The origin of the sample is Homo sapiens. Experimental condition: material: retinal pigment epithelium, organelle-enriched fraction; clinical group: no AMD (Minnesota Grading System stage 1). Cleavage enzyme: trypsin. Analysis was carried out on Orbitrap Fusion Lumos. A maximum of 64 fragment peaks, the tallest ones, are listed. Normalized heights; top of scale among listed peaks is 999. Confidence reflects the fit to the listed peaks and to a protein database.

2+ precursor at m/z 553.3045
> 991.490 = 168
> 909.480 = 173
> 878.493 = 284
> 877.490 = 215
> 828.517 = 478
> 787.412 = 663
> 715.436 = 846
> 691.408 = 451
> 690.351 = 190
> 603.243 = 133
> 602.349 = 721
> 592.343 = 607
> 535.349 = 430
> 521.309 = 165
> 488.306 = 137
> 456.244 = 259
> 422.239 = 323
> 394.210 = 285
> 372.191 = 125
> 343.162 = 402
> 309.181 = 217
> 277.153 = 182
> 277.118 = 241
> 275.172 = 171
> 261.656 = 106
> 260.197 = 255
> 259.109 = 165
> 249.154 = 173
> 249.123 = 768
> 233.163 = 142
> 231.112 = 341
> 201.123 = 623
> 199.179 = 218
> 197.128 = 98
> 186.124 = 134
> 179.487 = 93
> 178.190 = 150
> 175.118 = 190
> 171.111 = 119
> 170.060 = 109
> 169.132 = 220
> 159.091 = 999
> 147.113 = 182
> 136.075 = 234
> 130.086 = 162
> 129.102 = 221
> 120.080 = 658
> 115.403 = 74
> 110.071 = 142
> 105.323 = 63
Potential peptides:
1. DLWVAVFQK (99%)
Elemental formula: C54H80N12O13 | Theoretical neutral mass: 1104.5968 Da | Bond coverage: 7 of 8 | Protein: Trafficking protein particle complex subunit 6A (TRAPPC6A, O75865) | Location: 72-80 | Organism: Homo sapiens | Measured neutral mass: 1104.594 Da
Explained peaks: 120.08 -> F immonium | 129.10 -> y1-H2O+ | 130.09 -> y1-NH3+ | 147.11 -> y1+ | 159.09 -> W immonium | 201.12 -> a2+ | 275.17 -> y2+ | 422.24 -> y3+ | 521.31 -> y4+ | 592.34 -> y5+ | 691.41 -> y6+ | 877.49 -> y7+
Probably co-isolated: EFIINDILK/2 at m/z 552.82, with 260.20 -> y2+ | 277.12 -> b2+ | 488.31 -> y4+ | 602.35 -> y5+ | 715.44 -> y6+ | 828.52 -> y7+